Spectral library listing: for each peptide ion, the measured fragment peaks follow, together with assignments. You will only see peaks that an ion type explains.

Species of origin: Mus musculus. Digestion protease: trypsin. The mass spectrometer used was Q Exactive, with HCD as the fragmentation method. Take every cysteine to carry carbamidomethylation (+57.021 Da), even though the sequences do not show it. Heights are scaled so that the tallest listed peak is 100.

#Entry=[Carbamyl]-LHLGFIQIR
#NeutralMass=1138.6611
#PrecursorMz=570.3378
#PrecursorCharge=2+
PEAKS
86.097 [56.4] imm L/I
110.072 [100.0] imm H
120.081 [8.5] imm F
129.102 [7.5] a1+
158.092 [6.4] y1-NH3+
175.119 [37.3] y1+
223.155 [28.6] int. HL-CO
242.150 [23.4] int. IQ
251.150 [53.4] int. HL
266.158 [4.6] a2+
288.203 [14.4] y2+
294.156 [64.2] b2+
318.181 [5.1] int. LGF
407.239 [4.9] b3+
492.293 [28.2] y8++
529.350 [6.0] y4+
676.413 [8.0] y5+
733.435 [86.0] y6+
846.519 [69.4] y7+
Match confidence: 85%